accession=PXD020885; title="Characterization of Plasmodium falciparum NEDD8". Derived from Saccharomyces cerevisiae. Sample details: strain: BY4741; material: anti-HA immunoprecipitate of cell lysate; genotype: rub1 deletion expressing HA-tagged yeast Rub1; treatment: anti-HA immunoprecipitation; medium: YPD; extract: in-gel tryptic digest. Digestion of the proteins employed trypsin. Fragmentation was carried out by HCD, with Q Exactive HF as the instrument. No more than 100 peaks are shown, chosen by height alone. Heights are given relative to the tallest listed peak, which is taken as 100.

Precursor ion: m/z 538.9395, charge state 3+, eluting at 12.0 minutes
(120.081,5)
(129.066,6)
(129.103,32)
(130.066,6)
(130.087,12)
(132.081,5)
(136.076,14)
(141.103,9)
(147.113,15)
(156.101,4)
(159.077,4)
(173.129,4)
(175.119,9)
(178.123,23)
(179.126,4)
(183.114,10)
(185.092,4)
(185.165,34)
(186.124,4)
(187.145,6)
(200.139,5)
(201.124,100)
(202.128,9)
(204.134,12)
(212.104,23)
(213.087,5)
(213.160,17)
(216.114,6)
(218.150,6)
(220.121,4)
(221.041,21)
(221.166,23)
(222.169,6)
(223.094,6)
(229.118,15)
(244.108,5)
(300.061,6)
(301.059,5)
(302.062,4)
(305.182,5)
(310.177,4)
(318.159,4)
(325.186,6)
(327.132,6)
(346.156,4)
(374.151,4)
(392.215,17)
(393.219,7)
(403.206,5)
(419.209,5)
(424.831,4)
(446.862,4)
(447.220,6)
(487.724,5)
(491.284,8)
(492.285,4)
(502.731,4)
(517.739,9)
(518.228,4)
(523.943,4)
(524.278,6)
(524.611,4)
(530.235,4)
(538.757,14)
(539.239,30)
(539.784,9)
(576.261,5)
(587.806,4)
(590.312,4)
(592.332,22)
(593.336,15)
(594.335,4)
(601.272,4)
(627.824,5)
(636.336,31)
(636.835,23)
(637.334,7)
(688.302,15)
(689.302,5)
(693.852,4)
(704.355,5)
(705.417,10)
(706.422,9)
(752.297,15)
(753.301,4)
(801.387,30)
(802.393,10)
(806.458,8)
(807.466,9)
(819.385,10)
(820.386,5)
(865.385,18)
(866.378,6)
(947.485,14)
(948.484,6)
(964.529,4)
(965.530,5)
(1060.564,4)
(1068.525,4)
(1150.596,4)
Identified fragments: 201.124 a2, 129.103 y1-H2O, 636.336 y11^2, 636.835 y11^2 iso1, 147.113 y1, 229.118 b2, 947.485 y8, 204.134 y2, 130.087 y1-NH3, 819.385 y7, 202.128 a2 iso1, 637.334 y11^2 iso2, 948.484 y8 iso1, 327.132 internal-DPN, 325.186 internal-PNI, 447.220 y4, 704.355 y6, 627.824 y11-NH3^2, 820.386 y7 iso1, 576.261 y5, 186.124 y2-H2O, 693.852 y12^2, 1060.564 y9, 587.806 y10^2
Best candidate: DLDPNIKDKENEGK (prob. 0.99)
Modified residues: none
Elemental formula: C67H111N19O27
Calculated mass: 1613.7897 Da
Matched intensity: 34%
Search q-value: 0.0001
Species: Saccharomyces cerevisiae
Residues the ladder does not order: D1-L2, N11-E12